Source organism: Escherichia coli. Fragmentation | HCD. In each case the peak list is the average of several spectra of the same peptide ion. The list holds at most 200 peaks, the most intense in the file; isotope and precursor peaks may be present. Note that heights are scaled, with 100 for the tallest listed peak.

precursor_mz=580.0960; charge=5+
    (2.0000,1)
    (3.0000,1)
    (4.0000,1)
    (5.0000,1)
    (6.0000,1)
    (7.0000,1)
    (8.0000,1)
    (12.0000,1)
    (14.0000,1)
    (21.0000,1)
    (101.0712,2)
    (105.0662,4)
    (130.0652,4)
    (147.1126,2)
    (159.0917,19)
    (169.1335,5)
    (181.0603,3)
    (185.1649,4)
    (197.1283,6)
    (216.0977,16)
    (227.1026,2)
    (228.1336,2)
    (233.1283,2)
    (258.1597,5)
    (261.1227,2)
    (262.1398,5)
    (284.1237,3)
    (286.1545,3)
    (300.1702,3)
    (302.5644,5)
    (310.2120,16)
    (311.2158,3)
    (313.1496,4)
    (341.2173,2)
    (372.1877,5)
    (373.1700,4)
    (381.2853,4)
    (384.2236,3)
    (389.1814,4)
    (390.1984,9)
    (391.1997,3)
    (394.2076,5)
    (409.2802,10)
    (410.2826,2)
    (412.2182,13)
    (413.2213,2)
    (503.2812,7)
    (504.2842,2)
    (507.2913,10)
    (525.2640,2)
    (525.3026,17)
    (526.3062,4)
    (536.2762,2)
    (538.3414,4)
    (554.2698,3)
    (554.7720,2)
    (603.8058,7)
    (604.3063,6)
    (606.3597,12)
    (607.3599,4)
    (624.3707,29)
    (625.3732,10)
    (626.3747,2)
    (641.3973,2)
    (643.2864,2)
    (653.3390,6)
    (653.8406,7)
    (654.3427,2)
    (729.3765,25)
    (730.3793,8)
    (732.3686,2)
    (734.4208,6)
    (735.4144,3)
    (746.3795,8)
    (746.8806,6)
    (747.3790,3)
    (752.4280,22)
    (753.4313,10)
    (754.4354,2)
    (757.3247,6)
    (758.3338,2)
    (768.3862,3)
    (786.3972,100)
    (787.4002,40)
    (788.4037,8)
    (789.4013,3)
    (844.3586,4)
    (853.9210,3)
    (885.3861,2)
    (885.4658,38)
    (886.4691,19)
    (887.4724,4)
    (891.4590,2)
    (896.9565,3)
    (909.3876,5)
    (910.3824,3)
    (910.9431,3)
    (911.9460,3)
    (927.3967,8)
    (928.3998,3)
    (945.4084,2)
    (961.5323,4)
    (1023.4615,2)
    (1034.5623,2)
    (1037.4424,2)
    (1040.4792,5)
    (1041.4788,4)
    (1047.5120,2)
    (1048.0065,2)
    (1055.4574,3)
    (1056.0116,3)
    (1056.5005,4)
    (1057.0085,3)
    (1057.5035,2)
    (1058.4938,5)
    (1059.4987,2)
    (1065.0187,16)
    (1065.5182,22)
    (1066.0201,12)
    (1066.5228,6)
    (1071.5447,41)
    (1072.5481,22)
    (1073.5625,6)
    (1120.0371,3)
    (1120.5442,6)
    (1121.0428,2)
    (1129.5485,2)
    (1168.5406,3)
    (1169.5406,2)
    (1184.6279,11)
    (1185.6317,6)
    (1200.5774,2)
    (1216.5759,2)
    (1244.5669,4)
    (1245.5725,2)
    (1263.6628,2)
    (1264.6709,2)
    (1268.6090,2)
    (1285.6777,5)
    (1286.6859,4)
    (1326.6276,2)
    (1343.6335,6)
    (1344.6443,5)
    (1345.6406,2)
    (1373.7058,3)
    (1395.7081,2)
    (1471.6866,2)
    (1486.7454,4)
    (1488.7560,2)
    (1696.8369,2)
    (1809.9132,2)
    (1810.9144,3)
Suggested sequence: SQPVLVQPGQTGAM[Oxidation]NSTLWVGPEIQDK (confident)
Formula: C126H202N34O42S; Backbone bonds with an ion: 19 of 26; Order taken from the database: S1-Q2, P8-Q10, T11-A13, N15-S16, P22-E23
Peaks accounted for:
  101.0712 imm(Q)
  147.1126 y1
  159.0917 imm(W)
  169.1335 int PV-CO
  197.1283 int PV
  216.0977 b2
  227.1026 int PE
  228.1336 int VQ
  258.1597 int WV-CO
  262.1398 y2
  284.1237 int GPE
  286.1545 int WV
  300.1702 int LW
  310.2120 int PVL
  311.2158 int PVL+i
  313.1496 b3
  341.2173 int LVQ
  372.1877 y3-H2O
  373.1700 y3-NH3
  384.2236 a4
  390.1984 y3
  391.1997 y3+i
  394.2076 b4-H2O
  409.2802 int PVLV
  410.2826 int PVLV+i
  412.2182 b4
  413.2213 b4+i
  503.2812 y4
  504.2842 y4+i
  507.2913 b5-H2O
  525.3026 b5
  526.3062 b5+i
  536.2762 y9^2
  606.3597 b6-H2O
  607.3599 b6-H2O+i
  624.3707 b6
  625.3732 b6+i
  626.3747 b6+2i
  729.3765 y6
  730.3793 y6+i
  734.4208 b7-H2O
  735.4144 b7-H2O+i
  752.4280 b7
  753.4313 b7+i
  754.4354 b7+2i
  768.3862 y7-H2O
  786.3972 y7
  787.4002 y7+i
  788.4037 y7+2i
  789.4013 y7+3i
  885.4658 y8
  886.4691 y8+i
  887.4724 y8+2i
  1034.5623 b10
  1071.5447 y9
  1072.5481 y9+i
  1073.5625 y9+2i
  1184.6279 y10
  1185.6317 y10+i
  1263.6628 b13
  1264.6709 b13+i
  1285.6777 y11
  1286.6859 y11+i
  1486.7454 y13